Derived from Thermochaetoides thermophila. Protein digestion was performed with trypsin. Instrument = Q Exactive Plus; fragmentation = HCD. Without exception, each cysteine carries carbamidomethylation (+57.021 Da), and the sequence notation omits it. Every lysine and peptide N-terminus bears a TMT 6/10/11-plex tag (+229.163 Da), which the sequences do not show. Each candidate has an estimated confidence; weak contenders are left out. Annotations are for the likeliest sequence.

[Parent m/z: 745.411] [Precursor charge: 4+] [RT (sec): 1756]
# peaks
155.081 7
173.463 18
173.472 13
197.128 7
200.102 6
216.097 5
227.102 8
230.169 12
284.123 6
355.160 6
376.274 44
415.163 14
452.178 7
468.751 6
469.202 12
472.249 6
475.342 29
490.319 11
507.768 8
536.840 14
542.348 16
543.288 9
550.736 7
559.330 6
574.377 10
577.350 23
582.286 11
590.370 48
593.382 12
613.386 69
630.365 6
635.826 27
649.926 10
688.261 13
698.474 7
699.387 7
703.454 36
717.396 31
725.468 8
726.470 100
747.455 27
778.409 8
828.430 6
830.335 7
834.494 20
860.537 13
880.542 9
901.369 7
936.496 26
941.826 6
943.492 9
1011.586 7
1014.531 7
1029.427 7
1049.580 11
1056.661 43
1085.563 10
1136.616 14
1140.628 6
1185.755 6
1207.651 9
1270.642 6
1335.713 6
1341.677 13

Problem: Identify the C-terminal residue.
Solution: It is lysine (K).

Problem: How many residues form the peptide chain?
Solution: Length: 26 residues.

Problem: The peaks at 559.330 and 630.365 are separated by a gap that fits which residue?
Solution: Gap of 71.035 observed, consistent with residue mass 71.037 for alanine (A).

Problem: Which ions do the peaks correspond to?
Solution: {"376.274": "y1", "1056.661": "y8", "717.396": "b5", "747.455": "y5", "577.350": "y3", "1341.677": "b12", "860.537": "y6", "230.169": "tag ion", "469.202": "internal PDAAN", "490.319": "y2", "582.286": "internal PDAANI", "1085.563": "b9", "943.492": "b7", "699.387": "b5-18", "1014.531": "b8", "284.123": "internal APD", "1270.642": "b11", "355.160": "internal AAPD", "559.330": "b3", "630.365": "b4"}

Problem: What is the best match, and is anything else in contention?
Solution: LTDASPEAANAAPDAANIPVLGLSNK
Chance of being right: 0.99

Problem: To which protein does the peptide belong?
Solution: Elongator complex protein 2 (CTHT_0062040, G0SE12, Chaetomium thermophilum), residues 506 to 531.

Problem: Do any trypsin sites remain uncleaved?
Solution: No missed sites.

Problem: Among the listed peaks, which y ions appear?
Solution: y1, y2, y3, y5, y6 and y8.

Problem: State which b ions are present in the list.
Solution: b3, b4, b5, b7, b8, b9, b11 and b12.